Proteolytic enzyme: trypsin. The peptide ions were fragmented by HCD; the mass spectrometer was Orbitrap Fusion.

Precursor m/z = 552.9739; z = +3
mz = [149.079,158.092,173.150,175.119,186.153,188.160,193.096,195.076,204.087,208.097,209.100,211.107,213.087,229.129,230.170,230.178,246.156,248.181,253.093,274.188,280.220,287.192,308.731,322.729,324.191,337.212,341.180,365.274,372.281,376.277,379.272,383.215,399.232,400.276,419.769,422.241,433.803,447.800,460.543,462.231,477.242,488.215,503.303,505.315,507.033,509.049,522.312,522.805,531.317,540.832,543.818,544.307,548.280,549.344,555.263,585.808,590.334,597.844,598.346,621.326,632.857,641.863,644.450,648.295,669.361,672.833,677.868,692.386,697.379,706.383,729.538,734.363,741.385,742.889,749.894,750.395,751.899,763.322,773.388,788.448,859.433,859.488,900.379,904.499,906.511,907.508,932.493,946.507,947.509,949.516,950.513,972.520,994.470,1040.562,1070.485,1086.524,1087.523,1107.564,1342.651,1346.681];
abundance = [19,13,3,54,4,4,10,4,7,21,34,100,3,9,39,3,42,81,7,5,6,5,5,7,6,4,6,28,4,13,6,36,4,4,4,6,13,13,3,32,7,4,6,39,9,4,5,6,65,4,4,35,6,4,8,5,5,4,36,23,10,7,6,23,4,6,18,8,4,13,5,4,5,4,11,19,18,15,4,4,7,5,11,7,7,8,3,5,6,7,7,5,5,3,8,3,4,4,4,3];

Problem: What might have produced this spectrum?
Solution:
1. [TMT6plex]-K[TMT6plex]GIHDADSEAR: confident

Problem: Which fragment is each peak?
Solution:
y1-NH3: 158.092
y1: 175.119
y2-NH3: 229.129
intact tag: 230.170
y2: 246.156
b2++: 322.729
b3++: 379.272
b4++: 447.800
y4: 462.231
b5++: 505.315
b6++: 540.832
b7++: 598.346
b8-H2O++: 632.857
b8++: 641.863
b2: 644.450
y6: 648.295
b9-H2O++: 697.379
b9++: 706.383
a3: 729.538
y7: 763.322
y8: 900.379
y10: 1070.485

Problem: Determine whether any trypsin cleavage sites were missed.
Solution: 1; cleavage was missed after K1.

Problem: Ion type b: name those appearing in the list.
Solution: b2, b3, b4, b5, b6, b7, b8 and b9.

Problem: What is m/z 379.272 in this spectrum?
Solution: m/z 379.272 is b3++: the first 3 residues (KGI), charge 2+.